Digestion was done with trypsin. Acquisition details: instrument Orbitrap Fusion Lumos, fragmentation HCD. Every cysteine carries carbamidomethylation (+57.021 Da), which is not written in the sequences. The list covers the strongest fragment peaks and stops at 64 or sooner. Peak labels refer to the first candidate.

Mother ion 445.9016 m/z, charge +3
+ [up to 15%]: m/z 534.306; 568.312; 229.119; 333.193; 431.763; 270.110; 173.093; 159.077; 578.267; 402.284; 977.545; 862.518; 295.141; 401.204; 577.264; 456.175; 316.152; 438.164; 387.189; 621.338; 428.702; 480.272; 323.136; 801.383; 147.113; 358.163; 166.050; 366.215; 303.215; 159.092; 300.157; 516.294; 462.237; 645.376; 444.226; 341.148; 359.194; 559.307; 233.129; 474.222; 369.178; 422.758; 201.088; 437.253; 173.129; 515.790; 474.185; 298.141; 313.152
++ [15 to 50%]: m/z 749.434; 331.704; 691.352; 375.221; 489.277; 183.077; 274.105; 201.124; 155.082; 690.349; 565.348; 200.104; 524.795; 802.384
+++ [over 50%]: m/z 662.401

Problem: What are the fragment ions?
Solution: {"147.113": "y1", "303.215": "y2", "402.284": "y3", "565.348": "y4", "662.401": "y5", "331.704": "y5++", "749.434": "y6", "375.221": "y6++", "862.518": "y7", "431.763": "y7++", "977.545": "y8", "489.277": "y8++", "524.795": "y9++", "568.312": "y10++", "201.088": "b2", "474.185": "b5", "645.376": "y5-NH3", "366.215": "y6-H2O++", "422.758": "y7-H2O++", "480.272": "y8-H2O++", "515.790": "y9-H2O++", "559.307": "y10-H2O++", "183.077": "b2-H2O", "270.110": "b3-H2O", "341.148": "b4-H2O", "456.175": "b5-H2O", "173.093": "a2", "159.077": "AS internal", "173.129": "LS-CO internal", "201.124": "LS internal", "229.119": "DL internal", "274.105": "SAD internal", "298.141": "DLS-H2O internal", "300.157": "ADL internal", "316.152": "DLS internal", "387.189": "SADL internal", "516.294": "PYVR internal"}

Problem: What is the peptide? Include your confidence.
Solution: {"EASADLSPYVRK": 0.99}

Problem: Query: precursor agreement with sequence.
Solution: Expected m/z 445.9016; deviation 0.0 ppm.

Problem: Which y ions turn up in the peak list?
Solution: y1, y2, y3, y4, y5, y6, y7, y8, y9 and y10.

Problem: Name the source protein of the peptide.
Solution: AP-3 complex subunit beta-1 (AP3B1, O00203, Homo sapiens), residues 157 to 168; number of other genes with the same peptide: 1.

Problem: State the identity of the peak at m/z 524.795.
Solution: Identity of m/z 524.795: y9++ - the last 9 residues (ADLSPYVRK), charge 2+.